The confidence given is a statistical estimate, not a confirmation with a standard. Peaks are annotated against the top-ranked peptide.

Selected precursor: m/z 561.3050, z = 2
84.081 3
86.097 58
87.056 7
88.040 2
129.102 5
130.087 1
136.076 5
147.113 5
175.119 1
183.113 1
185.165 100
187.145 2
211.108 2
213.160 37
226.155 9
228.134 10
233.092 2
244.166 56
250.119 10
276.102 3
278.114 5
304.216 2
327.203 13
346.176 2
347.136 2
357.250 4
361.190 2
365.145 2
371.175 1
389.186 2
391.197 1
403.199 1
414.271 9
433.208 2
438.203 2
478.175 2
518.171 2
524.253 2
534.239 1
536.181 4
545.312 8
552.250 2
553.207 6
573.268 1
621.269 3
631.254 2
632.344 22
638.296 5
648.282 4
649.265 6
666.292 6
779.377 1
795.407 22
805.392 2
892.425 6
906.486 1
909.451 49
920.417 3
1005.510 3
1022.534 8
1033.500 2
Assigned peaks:
- immonium K-NH3, 84.081
- immonium L/I, 86.097
- immonium N, 87.056
- y(1)-H2O, 129.102
- y(1)-NH3, 130.087
- immonium Y, 136.076
- y(1), 147.113
- a(2), 185.165
- b(2), 213.160
- y(2)-H2O, 226.155
- int. LN, 228.134
- y(2), 244.166
- int. NY-CO, 250.119
- int. SMG, 276.102
- int. NY, 278.114
- b(3), 327.203
- int. NYS-H2O, 347.136
- y(3), 357.250
- int. NYS, 365.145
- int. SMGL, 389.186
- int. LNY, 391.197
- y(4), 414.271
- y(5), 545.312
- y(6), 632.344
- y(7), 795.407
- y(8)-NH3, 892.425
- y(8), 909.451
- y(9)-NH3, 1005.510
- y(9), 1022.534
Candidate: VLNYSMGLPK
Chance of being right: 0.99
Other candidates: n/a
Modified residues: none
Formula: C51H84N12O14S
Calculated monoisotopic mass: 1120.5951 Da
Precursor mass error: +0.3 ppm
Intensity explained: 86%
Bonds covered: 9 of 9
Protein match: NAD(P)H-quinone oxidoreductase subunit M (ndhM, P74338)
Taxon: Synechocystis sp.
Measured neutral mass: 1120.595 Da

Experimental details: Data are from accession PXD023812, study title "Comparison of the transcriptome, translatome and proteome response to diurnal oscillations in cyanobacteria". Organism of origin: Synechocystis sp. PCC 6803 substr. GT-I. Bead-beating lysis in 8 M urea/TEAB, DTT/CAA reduction-alkylation, Lys-C then trypsin digestion, C18 Sep-Pak cleanup; nanoLC on 50 cm C18 column, 90 min gradient, Q Exactive HF data-dependent Top 8 acquisition. The protease used was trypsin. Acquired on Q Exactive HF with HCD.